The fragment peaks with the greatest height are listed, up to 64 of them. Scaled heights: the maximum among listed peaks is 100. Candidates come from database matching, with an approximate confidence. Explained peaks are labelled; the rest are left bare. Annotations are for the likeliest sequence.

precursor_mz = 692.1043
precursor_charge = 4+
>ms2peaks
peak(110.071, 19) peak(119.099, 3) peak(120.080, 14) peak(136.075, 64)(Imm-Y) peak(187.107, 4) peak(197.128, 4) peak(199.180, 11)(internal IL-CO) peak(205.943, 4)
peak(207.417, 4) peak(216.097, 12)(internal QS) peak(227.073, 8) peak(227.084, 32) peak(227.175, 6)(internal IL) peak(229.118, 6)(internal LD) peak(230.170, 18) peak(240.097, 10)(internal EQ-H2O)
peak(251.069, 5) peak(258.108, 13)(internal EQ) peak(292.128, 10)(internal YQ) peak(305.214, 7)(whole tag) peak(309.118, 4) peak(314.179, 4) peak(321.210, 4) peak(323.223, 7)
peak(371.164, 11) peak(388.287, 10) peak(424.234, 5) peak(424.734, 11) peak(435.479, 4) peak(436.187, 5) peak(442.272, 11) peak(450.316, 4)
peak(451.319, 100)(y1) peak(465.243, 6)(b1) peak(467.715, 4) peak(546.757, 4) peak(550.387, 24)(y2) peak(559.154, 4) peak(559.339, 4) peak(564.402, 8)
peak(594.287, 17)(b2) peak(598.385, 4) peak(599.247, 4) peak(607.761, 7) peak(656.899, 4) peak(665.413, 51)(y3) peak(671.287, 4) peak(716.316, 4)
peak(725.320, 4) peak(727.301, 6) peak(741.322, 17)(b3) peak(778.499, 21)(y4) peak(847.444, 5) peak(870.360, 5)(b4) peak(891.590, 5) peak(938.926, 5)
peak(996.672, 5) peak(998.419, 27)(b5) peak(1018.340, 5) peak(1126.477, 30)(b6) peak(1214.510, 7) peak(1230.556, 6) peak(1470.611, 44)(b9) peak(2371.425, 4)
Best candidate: [+304.2071]-C[+57.0215]EM[+15.9949]EQQSQEYQILLDVK[+304.2071]
Posterior probability: 0.99
PTMs: a TMTpro tag on the N-terminus, carbamidomethylation on C1, oxidation on M3 and a TMTpro tag on K17
Formula: C106[13C]14H195N25[15N]4O40S2
Precursor mass error: -1.0 ppm
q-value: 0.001
Protein: Keratin, type I cytoskeletal 16 (KRT16, P08779)
Protein positions: 391-407
Protein's organism: Homo sapiens
Observed mass: 2764.388 Da

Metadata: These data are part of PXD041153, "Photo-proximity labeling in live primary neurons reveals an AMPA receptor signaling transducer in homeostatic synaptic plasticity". The sample under study is from Rattus norvegicus. Experimental condition: material: primary neurons. Enzymatic digestion was performed using trypsin. The mass spectrometer used for acquisition was Orbitrap Exploris 480. The software merged each recognised isotope cluster into one peak at charge 1.